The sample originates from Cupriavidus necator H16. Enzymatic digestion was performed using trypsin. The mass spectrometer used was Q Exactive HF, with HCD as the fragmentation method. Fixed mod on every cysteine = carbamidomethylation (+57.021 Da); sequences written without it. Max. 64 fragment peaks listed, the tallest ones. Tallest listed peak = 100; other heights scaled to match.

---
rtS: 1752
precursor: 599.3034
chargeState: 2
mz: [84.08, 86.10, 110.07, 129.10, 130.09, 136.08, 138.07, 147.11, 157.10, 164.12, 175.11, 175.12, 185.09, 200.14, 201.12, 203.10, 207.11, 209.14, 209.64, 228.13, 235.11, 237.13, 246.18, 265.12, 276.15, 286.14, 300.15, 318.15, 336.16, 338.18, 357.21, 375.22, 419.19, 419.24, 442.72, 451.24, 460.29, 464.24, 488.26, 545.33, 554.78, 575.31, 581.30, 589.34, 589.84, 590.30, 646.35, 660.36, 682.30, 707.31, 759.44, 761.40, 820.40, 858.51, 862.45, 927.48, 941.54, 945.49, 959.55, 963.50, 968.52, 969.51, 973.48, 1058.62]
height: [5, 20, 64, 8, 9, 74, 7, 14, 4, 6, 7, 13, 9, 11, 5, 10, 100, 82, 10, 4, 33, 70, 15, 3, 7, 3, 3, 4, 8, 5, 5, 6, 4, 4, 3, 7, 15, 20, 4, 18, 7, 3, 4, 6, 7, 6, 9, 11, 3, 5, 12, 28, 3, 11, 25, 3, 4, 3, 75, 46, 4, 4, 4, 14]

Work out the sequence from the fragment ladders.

Precursor neutral mass is 1196.592 Da (m/z 599.3034, charge state 2+).

Series: y; read from: C-terminus; start: water plus a proton (19.018):
y1 147.11: +128.09 = K
y2 246.18: +99.07 = V
y3 375.22: +129.04 = E
y5 545.33: +170.11 = possibly A + V, or G + L/I
y6 660.36: +115.03 = D
y7 761.40: +101.04 = T
y8 862.45: +101.05 = T
y9 963.50: +101.05 = T
Spacing between the final y ion and MH+: 234.10 = possibly A + Y, or F + S, or H + P

From a start of one proton (1.007), the b ions read from the N-terminal end:
b2 235.11: +234.10 = possibly A + Y, or F + S, or H + P
b3 336.16: +101.05 = T

From these steps alone: <234.10>TTTD<170.11>EVK.

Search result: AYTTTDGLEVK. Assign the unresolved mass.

Gap 234.10 -> AY (234.100)
Gap 170.11 -> GL (170.106)
Total: 1196.592 Da calculated, 1196.592 Da from the precursor.

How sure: 0.99
Fragment ions: y1 +K 147.11, y2 +V 246.18, y3 +E 375.22, y5 +GL 545.33, y6 +D 660.36, y7 +T 761.40, y8 +T 862.45, y9 +T 963.50, b2 +AY 235.11, b3 +T 336.16, y1-H2O 129.10, y1-NH3 130.09, y3-H2O 357.21, y9-H2O 945.49, y10-H2O²⁺ 554.78, b3-H2O 318.15, b4-H2O 419.19, a2 207.11, p-H2O²⁺ 590.30, internal TT-CO 175.11, internal TT-H2O 185.09, internal TT 203.10, internal YT 265.12, internal DGL 286.14, internal GLE 300.15, Imm-K-NH3 84.08, Imm-L/I 86.10, Imm-Y 136.08
Probably mixed in: HVTVLADTAIR (2+), giving y1 175.12, b2 237.13, b3 338.18, y4 460.29, y5 575.31, y6 646.35, y7 759.44, y8 858.51, y9 959.55, y10 1058.62